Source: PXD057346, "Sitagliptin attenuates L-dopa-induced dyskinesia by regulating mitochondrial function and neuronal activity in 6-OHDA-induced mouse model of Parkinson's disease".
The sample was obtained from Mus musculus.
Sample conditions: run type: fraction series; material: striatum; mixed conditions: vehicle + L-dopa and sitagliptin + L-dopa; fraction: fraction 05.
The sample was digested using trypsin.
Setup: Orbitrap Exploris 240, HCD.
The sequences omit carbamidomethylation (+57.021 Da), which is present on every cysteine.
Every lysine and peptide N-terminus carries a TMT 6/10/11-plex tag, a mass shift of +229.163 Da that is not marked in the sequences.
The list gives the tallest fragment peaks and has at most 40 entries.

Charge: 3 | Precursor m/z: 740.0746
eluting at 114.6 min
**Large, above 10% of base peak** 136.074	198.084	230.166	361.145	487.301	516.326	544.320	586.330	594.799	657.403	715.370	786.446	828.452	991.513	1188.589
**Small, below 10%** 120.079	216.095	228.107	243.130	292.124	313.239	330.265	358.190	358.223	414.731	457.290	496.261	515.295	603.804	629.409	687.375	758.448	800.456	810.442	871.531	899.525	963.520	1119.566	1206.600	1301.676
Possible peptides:
  QVEELYQSLLELGE[-18.0106]K [highly likely]
PTMs: dehydration on E14 | Formula: C95[13C]8H166N20[15N]2O31 | Theoretical neutral mass: 2217.2298 Da | Mass error: -12.6 ppm | Backbone bonds with an ion: 13 of 14 | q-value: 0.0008
Fragment annotation: 136.074 [Y immonium]; 198.084 [QS-H2O internal]; 216.095 [QS internal]; 230.166 [whole tag]; 243.130 [EL internal]; 292.124 [YQ internal]; 358.223 [b1]; 457.290 [b2]; 487.301 [y2]; 544.320 [y3]; 586.330 [b3]; 657.403 [y4]; 687.375 [a4]; 715.370 [b4]; 786.446 [y5]; 800.456 [a5]; 810.442 [b5-H2O]; 828.452 [b5]; 899.525 [y6]; 963.520 [a6]; 991.513 [b6]; 1119.566 [b7]; 1188.589 [b8-H2O]; 1206.600 [b8]; 1301.676 [b9-H2O]